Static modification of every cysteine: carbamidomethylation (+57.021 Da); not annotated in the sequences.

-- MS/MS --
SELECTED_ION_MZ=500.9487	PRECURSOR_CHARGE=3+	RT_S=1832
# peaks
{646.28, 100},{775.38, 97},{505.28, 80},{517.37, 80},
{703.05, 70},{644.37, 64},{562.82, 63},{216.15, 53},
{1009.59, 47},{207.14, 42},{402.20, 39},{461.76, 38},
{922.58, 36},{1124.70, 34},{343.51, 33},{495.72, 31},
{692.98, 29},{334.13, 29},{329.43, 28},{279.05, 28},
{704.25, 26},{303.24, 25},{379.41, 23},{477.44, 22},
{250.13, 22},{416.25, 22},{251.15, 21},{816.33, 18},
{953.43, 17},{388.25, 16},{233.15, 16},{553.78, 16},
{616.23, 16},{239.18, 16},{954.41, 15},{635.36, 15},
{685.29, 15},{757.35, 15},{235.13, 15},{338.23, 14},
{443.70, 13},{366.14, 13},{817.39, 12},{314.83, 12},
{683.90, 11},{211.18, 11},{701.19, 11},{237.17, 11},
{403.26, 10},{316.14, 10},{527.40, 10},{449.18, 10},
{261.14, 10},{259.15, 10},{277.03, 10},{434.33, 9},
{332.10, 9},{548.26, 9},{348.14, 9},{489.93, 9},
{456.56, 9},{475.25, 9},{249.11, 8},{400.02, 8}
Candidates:
* PLTHVHISVDGAVR 0.99
PTMs: none
Chemical formula: C66H109N21O19
Calculated mass: 1499.8209 Da
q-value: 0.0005
From protein: Chaperone protein HtpG (htpG, P46208)
Location: 265-278
Organism: Bacillus subtilis
Residues whose order the peaks leave open: P1-L2, T3-H4, I7-S8, G11-R14
Matched peaks: 211.18 is b2, 259.15 is y5^2, 400.02 is b7^2 or y8-H2O^2, 402.20 is y4, 403.26 is y4 iso1, 434.33 is b8-H2O^2, 443.70 is b8^2, 449.18 is b4, 477.44 is y9^2, 517.37 is y5, 548.26 is b5, 616.23 is y6, 646.28 is y12^2, 685.29 is b6, 816.33 is y8, 953.43 is y9

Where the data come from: The specimen is from Bacillus subtilis subsp. subtilis NCIB 3610 = ATCC 6051 = DSM 10. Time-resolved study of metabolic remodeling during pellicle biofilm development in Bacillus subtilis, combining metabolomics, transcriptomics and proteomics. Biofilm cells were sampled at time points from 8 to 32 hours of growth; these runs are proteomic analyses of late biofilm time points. Cleavage enzyme: trypsin. The data were collected using HCD fragmentation. Fragments were measured at unit resolution, so match them within 0.5 m/z.